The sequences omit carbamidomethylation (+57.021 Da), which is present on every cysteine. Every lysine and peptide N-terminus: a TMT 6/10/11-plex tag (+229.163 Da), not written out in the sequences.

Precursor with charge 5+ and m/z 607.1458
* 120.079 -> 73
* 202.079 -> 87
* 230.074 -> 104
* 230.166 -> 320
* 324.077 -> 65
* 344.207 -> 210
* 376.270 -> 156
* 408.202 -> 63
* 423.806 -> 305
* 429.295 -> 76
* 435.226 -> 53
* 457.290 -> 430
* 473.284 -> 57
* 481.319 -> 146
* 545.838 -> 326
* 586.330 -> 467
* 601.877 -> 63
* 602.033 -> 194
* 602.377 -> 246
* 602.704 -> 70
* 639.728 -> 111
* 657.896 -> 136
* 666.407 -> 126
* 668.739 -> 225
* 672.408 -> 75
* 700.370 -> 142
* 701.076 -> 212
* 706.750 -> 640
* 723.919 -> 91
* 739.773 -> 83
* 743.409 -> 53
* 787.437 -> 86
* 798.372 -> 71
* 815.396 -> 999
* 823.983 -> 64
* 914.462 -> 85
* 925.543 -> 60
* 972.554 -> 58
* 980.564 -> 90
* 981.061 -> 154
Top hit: NLENDVNSLKDQLEDLKK
Chance of being right: 0.99
Theoretical neutral mass: 3030.7373 Da
Precursor error: -14.7 ppm
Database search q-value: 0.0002
Protein match: Rho-associated protein kinase 2 (Rock2, P70336)
Residues the ladder does not order: L16-K17
Peaks accounted for:
* 202.08 = int(NS)
* 230.07 = int(ND)
* 230.17 = cleaved tag
* 344.21 = b1
* 376.27 = y1
* 423.81 = y3^2+
* 429.30 = a2
* 457.29 = b2
* 473.28 = int(KD)
* 481.32 = y4^2+
* 545.84 = y5^2+
* 586.33 = b3
* 602.03 = y9^3+
* 602.38 = y6^2+
* 639.73 = y10^3+
* 657.90 = y7-17^2+
* 666.41 = y7^2+
* 668.74 = y11^3+
* 672.41 = int(NSLK)
* 700.37 = b4
* 706.75 = y12^3+
* 723.92 = y8^2+
* 739.77 = y13^3+
* 798.37 = b5-17
* 815.40 = b5
* 914.46 = b6

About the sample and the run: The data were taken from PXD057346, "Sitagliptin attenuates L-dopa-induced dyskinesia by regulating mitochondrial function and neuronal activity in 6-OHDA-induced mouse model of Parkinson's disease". Organism of origin: Mus musculus. Sample details: run type: fraction series; material: striatum; mixed conditions: vehicle + L-dopa and sitagliptin + L-dopa; fraction: fraction 07. Digestion enzyme: trypsin. Acquisition: HCD on Orbitrap Exploris 240.